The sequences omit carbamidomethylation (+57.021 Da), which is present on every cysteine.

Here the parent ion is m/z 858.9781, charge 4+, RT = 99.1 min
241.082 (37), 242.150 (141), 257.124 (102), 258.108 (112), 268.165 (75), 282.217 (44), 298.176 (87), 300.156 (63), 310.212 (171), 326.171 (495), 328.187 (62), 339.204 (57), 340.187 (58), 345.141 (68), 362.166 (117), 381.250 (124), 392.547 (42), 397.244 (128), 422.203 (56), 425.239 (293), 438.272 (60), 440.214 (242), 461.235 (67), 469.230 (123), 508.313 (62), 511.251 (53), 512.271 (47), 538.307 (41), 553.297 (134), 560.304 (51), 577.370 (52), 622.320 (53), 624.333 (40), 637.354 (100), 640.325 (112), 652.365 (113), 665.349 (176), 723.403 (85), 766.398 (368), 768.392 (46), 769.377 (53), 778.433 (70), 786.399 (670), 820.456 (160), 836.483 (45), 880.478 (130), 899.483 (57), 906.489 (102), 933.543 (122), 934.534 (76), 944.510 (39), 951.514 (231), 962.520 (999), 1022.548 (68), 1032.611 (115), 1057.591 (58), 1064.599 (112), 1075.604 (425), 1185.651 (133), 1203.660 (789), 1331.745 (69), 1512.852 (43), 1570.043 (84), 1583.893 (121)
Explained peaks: 242.150 int IQ, 257.124 y2-H2O, 258.108 y2-NH3, 268.165 int VAP, 298.176 b3, 300.156 int LDA, 310.212 int VPI, 326.171 int EPV, 328.187 int DIV, 339.204 int IQP, 340.187 int PIE, 345.141 y3-NH3, 362.166 y3, 381.250 int PLVA, 425.239 int PEVV, 438.272 int PVIQ, 440.214 int PVAGD, 461.235 y4, 469.230 int PIEE, 508.313 b5, 512.271 int PEVVS, 553.297 int PVAGDI, 560.304 y5, 577.370 int PLVAPV, 637.354 b6, 640.325 int PEVVSQ, 665.349 int PVPIEE, 766.398 b7, 768.392 y7-H2O, 769.377 y7-NH3, 786.399 y7, 899.483 y8, 944.510 b9-H2O, 962.520 b9, 1057.591 b10-H2O, 1075.604 b10, 1185.651 b11-H2O, 1203.660 b11, 1583.893 b15
Sequence: TPVPIEEPVIQPLVAPVAGDIVLDAIPEVVSQQ (confidence 0.90)
Modified residues: none
Elemental formula: C157H258N36O49
Calculated monoisotopic mass: 3431.8803 Da
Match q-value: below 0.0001
Taxon: Schistosoma mansoni
Precursor neutral mass: 3431.883 Da
Order taken from the database: T1-V3, P4-I5, P8-V9, P12-A15, P16-A25, P27-E28, S31-Q33

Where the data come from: The material is from Schistosoma mansoni. The sample: material: esophageal fragment; time: adult, 45 days after mouse infection. For digestion, trypsin was used.